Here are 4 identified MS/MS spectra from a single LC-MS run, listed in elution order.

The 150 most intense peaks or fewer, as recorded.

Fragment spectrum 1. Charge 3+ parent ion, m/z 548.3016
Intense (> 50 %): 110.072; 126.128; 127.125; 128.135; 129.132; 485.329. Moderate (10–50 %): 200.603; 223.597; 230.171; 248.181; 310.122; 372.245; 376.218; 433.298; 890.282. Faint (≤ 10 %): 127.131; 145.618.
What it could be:
#1 [+229.1629]-AAIHEGWTDGK[+229.1629], probability 0.90
Assignments: y2 at 433.30, b2 at 372.25, b3 at 485.33, b5++ at 376.22, imm. H at 110.07, tag ion at 230.17, reporter ion at 126.13, reporter ion at 127.13, reporter ion at 127.13, reporter ion at 128.14, reporter ion at 129.13

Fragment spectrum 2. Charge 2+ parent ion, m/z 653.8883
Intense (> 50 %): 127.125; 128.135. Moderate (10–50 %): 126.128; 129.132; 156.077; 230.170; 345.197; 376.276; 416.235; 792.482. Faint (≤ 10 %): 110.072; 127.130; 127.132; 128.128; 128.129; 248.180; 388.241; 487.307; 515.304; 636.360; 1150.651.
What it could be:
#1 [+229.1629]-DAVPTFAK[+229.1629], probability 0.98
Assignments: y1 at 376.28, y5 at 792.48, b1 at 345.20, b2 at 416.24, b3 at 515.30, a2 at 388.24, a3 at 487.31, tag ion at 230.17, reporter ion at 126.13, reporter ion at 127.13, reporter ion at 127.13, reporter ion at 127.13, reporter ion at 128.13, reporter ion at 128.13, reporter ion at 128.14, reporter ion at 129.13

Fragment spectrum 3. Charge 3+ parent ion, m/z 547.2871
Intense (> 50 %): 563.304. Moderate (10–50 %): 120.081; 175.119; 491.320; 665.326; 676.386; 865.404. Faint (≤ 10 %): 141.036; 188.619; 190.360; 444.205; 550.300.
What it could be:
#1 [+229.1629]-FADLVAEDFIDR, probability 0.99
Assignments: y1 at 175.12, y4 at 550.30, y5 at 665.33, y7 at 865.40, b3 at 563.30, b4 at 676.39, imm. F at 120.08

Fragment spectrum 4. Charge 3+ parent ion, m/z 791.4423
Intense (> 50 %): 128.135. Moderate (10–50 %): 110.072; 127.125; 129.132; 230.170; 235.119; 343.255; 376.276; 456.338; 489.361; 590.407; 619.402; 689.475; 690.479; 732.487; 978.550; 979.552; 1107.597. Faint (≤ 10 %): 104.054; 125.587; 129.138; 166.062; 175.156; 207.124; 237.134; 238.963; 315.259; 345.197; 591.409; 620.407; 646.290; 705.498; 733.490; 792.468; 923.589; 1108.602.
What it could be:
#1 [+229.1629]-ILYLMDEINDPHVTIK[+229.1629], probability 0.99
Assignments: y1 at 376.28, y2 at 489.36, y3 at 590.41, y4 at 689.48, y6 at 923.59, b1 at 343.26, b2 at 456.34, b3 at 619.40, b4 at 732.49, b6 at 978.55, b7 at 1107.60, a1 at 315.26, int PH-CO at 207.12, int PH at 235.12, int HV at 237.13, imm. M at 104.05, imm. H at 110.07, tag ion at 230.17, reporter ion at 127.13, reporter ion at 128.14, reporter ion at 129.13, reporter ion at 129.14, y3 isotope at 591.41, b3 isotope at 620.41, y4 isotope at 690.48, b4 isotope at 733.49, b6 isotope at 979.55, b7 isotope at 1108.60

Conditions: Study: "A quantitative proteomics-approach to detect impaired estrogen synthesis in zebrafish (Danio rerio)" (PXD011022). Sample: Danio rerio. Tissue homogenized in urea/thiourea/CHAPS/TEAB; TCEP reduction, iodoacetamide alkylation, overnight trypsin digestion; TMT-6plex labelling and pooling; nanoLC gradient 5–95% acetonitrile, data-dependent acquisition on Q Exactive. The sample: material: liver; time: 21 days exposure. The sample was digested using trypsin. The mass spectrometer used for acquisition was Q Exactive.